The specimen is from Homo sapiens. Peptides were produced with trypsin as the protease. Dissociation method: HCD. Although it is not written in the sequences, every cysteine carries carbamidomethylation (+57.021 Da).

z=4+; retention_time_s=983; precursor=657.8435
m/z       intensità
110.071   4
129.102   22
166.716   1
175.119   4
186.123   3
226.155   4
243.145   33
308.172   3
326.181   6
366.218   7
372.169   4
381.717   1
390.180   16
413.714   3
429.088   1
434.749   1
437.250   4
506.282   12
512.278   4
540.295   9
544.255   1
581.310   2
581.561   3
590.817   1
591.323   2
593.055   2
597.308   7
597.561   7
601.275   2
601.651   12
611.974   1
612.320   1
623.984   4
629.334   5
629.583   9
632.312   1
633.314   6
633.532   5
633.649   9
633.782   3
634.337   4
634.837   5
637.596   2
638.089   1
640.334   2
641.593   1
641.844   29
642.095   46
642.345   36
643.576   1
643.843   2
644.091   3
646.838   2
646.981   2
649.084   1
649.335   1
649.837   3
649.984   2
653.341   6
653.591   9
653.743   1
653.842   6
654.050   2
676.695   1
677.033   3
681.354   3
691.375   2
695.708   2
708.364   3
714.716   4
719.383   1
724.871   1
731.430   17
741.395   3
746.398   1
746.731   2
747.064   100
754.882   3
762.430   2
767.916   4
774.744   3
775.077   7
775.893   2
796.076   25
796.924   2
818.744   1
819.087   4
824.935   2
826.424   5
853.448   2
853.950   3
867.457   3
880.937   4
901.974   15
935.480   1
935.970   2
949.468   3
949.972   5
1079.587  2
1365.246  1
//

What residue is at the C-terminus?
Arginine, i.e. R.

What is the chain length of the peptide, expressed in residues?
Its length is 28 residues.

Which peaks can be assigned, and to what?
- imm. H, 110.07
- y1, 175.12
- internal GK, 186.12
- internal PK, 226.16
- b3, 243.15
- b4-CH4SO, 326.18
- y6++, 366.22
- b4-H2O, 372.17
- b4, 390.18
- b9++, 413.71
- y7++, 434.75
- internal PGGPK, 437.25
- y4, 506.28
- y15+++, 512.28
- y10++, 540.30
- b6, 544.26
- y11++, 590.82
- y11++ M+1, 591.32
- y25++++, 597.31
- y25++++ M+1, 597.56
- b7, 601.28
- y19+++, 601.65
- y26++++, 629.33
- y26++++ M+1, 629.58
- b22+++, 633.31
- b22+++ M+1, 633.65
- y12++, 634.34
- y12++ M+1, 634.84
- precursor-CH4SO++++, 641.84
- precursor-CH4SO++++ M+1, 642.10
- precursor-CH4SO++++ M+2, 642.35
- precursor-H2O++++, 653.34
- precursor-NH3++++, 653.59
- precursor-NH3++++ M+1, 653.84
- y21+++, 676.70
- y21+++ M+1, 677.03
- b16++, 681.35
- y22+++, 695.71
- b24+++, 708.36
- y23+++, 714.72
- y14++, 719.38
- b17++, 724.87
- y6, 731.43
- y24+++, 747.06
- y15++, 767.92
- y25+++, 796.08
- b27+++, 818.74
- y17++, 824.94
- b9, 826.42
- y18++, 853.45
- y18++ M+1, 853.95
- b21++, 880.94
- y19++, 901.97
- b22++, 949.47
- b22++ M+1, 949.97
- y10, 1079.59

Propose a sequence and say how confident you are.
GGKM[Oxidation]PGGPKPGGGPGLSTPGGHPKPPHR - near certain